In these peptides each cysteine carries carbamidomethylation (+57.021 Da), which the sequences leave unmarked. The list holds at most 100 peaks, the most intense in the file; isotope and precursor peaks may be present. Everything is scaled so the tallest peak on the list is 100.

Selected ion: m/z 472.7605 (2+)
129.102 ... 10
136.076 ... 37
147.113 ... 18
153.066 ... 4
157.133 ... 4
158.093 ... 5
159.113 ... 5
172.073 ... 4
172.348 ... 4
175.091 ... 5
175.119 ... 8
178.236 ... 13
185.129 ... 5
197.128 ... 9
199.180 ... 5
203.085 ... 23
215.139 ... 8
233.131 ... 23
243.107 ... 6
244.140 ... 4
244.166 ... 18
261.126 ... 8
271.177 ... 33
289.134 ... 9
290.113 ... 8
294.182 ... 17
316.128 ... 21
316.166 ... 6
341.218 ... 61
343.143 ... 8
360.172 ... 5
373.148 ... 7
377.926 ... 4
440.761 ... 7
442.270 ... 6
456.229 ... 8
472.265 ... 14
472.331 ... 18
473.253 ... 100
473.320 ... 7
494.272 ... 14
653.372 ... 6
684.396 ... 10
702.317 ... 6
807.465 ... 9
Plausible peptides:
* M[+15.9949]LELTPPK [firm, 98%]
Modified residues: oxidation on M1 | Formula: C42H73N9O13S | Share of listed intensity explained: 28% | Bonds covered: 5 of 7 | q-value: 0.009 | Organism: Trichoplusia ni | Measured neutral mass: 943.506 Da
Annotation: 147.113 y1, 244.166 y2, 341.218 y3, 442.270 y4, 684.396 y6, 261.126 b2, 129.102 y1-H2O, 197.128 b2-CH4SO, 233.131 a2, 440.761 parent-CH4SO(2+)

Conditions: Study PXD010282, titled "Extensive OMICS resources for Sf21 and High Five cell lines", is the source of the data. Species listed for the study: Spodoptera frugiperda and Trichoplusia ni. The sample: strain: High Five; material: cells; extract: tryptic peptides, high pH reversed-phase prefractionated; method: MaxQuant Andromeda peak list, HCD FTMS. Peptides were generated by digestion with trypsin. Processing: isotope clusters collapsed and converted to charge 1; other peaks left as measured.